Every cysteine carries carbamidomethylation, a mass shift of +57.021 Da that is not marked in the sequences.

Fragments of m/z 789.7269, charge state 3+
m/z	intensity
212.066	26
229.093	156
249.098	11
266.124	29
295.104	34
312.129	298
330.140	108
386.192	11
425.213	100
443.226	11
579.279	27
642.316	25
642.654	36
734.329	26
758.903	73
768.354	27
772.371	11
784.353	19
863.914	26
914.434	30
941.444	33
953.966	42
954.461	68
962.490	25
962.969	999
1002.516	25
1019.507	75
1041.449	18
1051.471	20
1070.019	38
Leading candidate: NNTIPTSNNVTSSTTAATSSSRR
Confidence in the match: 0.60
Runners-up: something unlisted, probability 0.40
Observed mass: 2366.159 Da
Matched peaks:
212.066	26	b2-NH3
229.093	156	b2
249.098	11	?
266.124	29	?
295.104	34	?
312.129	298	b3-H2O
330.140	108	b3
386.192	11	?
425.213	100	b4-H2O
443.226	11	b4
579.279	27	?
642.316	25	?
642.654	36	?
734.329	26	?
758.903	73	?
768.354	27	?
772.371	11	?
784.353	19	?
863.914	26	y17^2+
914.434	30	y18^2+
941.444	33	?
953.966	42	y19-H2O^2+
954.461	68	y19-NH3^2+
962.490	25	?
962.969	999	y19^2+
1002.516	25	?
1019.507	75	y20^2+
1041.449	18	?
1051.471	20	?
1070.019	38	y21^2+

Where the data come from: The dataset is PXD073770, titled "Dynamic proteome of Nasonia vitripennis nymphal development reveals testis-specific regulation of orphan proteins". The sample comes from Nasonia vitripennis. enzyme=trypsin. Data acquired on Q Exactive HF.